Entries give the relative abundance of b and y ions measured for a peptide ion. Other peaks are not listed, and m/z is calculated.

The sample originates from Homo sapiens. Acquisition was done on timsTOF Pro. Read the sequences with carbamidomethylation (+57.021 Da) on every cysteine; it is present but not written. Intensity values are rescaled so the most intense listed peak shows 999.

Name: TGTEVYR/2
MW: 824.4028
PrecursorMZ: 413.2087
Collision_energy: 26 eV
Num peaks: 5
338.182 907 y2
437.251 584 y3
566.293 999 y4
667.341 917 y5
724.362 753 y6

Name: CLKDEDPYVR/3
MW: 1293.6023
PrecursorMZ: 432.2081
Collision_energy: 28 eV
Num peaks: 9
274.187 999 y2
437.251 960 y3
517.244 746 b4
534.303 558 y4
646.286 344 b5
649.330 733 y5
761.313 525 b6
778.373 285 y6
893.400 221 y7

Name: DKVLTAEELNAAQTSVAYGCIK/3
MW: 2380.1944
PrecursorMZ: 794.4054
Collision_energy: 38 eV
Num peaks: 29
244.129 620 b2
260.197 999 y2
343.198 510 b3
456.282 613 b4
477.249 591 y4
557.293 532 b10^2+
557.329 613 b5
592.812 962 b11^2+
628.366 933 b6
640.312 467 y5
711.349 722 y6
742.883 678 b14^2+
757.409 299 b7
810.418 897 y7
877.425 737 y16^2+
886.452 868 b8
897.450 80 y8
963.467 510 y18^2+
998.498 576 y9
999.536 66 b9
1069.544 518 y20^2+
1113.579 394 b10
1126.556 554 y10
1184.616 460 b11
1197.593 350 y11
1255.653 445 b12
1268.630 80 y12
1382.673 365 y13
1484.759 357 b14

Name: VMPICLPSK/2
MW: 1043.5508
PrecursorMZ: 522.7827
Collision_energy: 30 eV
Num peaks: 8
231.116 70 b2
234.145 101 y2
331.198 386 y3
444.282 205 y4
604.312 598 y5
717.396 343 y6
814.449 999 y7
945.490 70 y8

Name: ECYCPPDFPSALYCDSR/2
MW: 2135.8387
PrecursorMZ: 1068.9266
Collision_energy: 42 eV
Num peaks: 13
290.081 427 b2
453.144 316 b3
537.209 200 y4
613.174 999 b4
700.272 250 y5
710.227 311 b5
813.356 339 y6
884.393 389 y7
922.307 344 b7
1068.478 616 y9
1069.375 472 b8
1437.581 216 b12
1524.679 400 y13

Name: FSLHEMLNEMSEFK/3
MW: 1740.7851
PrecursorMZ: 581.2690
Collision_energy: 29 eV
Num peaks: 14
423.224 626 y3
485.251 224 b4
510.256 432 y4
551.255 634 b9^2+
614.293 350 b5
641.296 768 y5
745.334 745 b6
770.339 858 y6
858.418 567 b7
884.382 745 y7
972.461 365 b8
997.466 999 y8
1101.503 365 b9
1448.618 500 b12

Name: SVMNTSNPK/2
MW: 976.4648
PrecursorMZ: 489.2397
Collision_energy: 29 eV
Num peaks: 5
244.166 999 y2
432.191 92 b4
445.241 510 y4
660.331 591 y6
791.372 683 y7

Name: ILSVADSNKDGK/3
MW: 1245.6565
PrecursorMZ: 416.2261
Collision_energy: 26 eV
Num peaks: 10
319.161 777 y3
417.701 746 y8^2+
447.256 672 y4
467.235 999 y9^2+
561.299 506 y5
648.331 666 y6
763.358 839 y7
834.395 938 y8
933.464 382 y9
1020.496 308 y10